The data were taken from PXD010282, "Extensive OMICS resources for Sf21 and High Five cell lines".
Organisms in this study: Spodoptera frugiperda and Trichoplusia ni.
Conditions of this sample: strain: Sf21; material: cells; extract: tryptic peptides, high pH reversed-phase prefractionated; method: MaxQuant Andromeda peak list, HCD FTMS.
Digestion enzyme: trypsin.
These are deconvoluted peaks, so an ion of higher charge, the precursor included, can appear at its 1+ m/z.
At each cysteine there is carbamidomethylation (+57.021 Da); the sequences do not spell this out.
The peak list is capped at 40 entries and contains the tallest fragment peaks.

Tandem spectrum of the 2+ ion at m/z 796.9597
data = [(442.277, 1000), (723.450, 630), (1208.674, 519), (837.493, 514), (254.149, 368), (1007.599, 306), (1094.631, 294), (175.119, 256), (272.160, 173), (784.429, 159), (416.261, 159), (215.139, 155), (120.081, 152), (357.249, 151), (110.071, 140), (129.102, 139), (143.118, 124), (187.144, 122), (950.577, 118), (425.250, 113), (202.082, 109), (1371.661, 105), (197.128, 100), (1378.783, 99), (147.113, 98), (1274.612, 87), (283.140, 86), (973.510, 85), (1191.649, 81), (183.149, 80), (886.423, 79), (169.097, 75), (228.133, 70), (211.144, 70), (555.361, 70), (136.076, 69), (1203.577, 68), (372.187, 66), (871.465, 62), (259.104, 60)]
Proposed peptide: ITGINSGINPAIPVAR (0.99)
Formula: C70H121N21O21; Explained intensity: 77%; Cleavages seen: 11 of 15; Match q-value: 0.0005; Source protein: DDB1- and CUL4-associated factor 10 isoform X1 (LOC118275603, A0A9R0DPY9); Taxon: Spodoptera frugiperda; Measured neutral mass: 1591.905 Da
Marked peaks: 442.277: y(4) | 723.450: y(7) | 1208.674: y(12) | 837.493: y(8) | 254.149: b(3)-18 | 1007.599: y(10) | 1094.631: y(11) | 175.119: y(1) | 272.160: b(3) | 215.139: b(2) | 187.144: a(2) | 950.577: y(9) | 425.250: y(4)-17 | 202.082: internal-NS | 197.128: b(2)-18 | 1378.783: y(14) | 283.140: internal-NPA | 1191.649: y(12)-17 | 183.149: internal-IP-28 | 169.097: internal-PA | 228.133: internal-IN | 211.144: internal-IP | 555.361: y(5) | 372.187: internal-GINS | 259.104: internal-NSG